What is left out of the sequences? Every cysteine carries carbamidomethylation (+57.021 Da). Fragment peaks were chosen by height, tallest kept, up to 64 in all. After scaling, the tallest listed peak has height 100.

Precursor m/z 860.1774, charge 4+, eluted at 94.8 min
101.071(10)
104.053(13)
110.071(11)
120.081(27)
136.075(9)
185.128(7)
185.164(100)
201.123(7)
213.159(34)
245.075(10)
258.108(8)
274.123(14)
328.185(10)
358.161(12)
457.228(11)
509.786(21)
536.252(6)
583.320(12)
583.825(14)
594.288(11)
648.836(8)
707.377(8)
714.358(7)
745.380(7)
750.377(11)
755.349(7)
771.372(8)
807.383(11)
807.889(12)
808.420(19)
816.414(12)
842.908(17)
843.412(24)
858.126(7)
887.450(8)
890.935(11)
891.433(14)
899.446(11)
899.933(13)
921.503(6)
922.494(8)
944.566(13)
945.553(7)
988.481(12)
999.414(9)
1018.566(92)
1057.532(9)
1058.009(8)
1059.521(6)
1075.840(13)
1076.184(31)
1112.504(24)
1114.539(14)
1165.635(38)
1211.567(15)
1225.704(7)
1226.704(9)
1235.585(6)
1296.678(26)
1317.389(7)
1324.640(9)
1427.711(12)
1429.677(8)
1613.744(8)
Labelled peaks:
| m/z | ion |
|---|---|
| 707.377 | y5 |
| 808.420 | y6 +T |
| 921.503 | y7 +I |
| 1018.566 | y8 +P |
| 509.786 | y8^2+ |
| 1165.635 | y9 +F |
| 583.320 | y9^2+ |
| 1296.678 | y10 +M |
| 648.836 | y10^2+ |
| 1427.711 | y11 +M |
| 714.358 | y11^2+ |
| 807.383 | y13^2+ +DA |
| 842.908 | y14^2+ +A |
| 899.446 | y15^2+ +L |
| 1057.532 | y18^2+ +STQ |
| 1075.840 | y28^3+ |
| 213.159 | b2 +VI |
| 328.185 | b3 +D |
| 457.228 | b4 +E |
| 1112.504 | b10 |
| 1211.567 | b11 +V |
| 1324.640 | b12 +L |
| 890.935 | y15-NH3^2+ |
| 185.164 | a2 |
| 185.128 | int LA |
| 201.123 | int LS |
| 245.075 | int DE |
| 258.108 | int ADA |
| 358.161 | int IDE |
| 101.071 | imm(Q) |
| 104.053 | imm(M) |
| 110.071 | imm(H) |
| 120.081 | imm(F) |
| 583.825 | y9^2+ iso1 |
| 807.889 | y13^2+ iso1 |
| 843.412 | y14^2+ iso1 |
| 891.433 | y15-NH3^2+ iso1 |
| 1076.184 | y28^3+ iso1 |
Candidates:
1. VIDELSSCHAVLSTQLADAMMFPITQFKER: almost certain, 99%
Molecular formula: C150H241N39O47S3 | Precursor error: -0.7 ppm | Bonds covered: 16 of 29 | Species: Homo sapiens | Precursor neutral mass: 3436.680 Da

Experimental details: This sample is of Homo sapiens origin. The sample: extract: whole proteome; method: triplex SILAC (light/medium/heavy), basic reversed-phase fractionation, Q Exactive; silac mix: light lenalidomide 1 uM, medium lenalidomide 10 uM, heavy DMSO; fraction: 10. Digestion enzyme: trypsin. How were the ions fragmented? By HCD.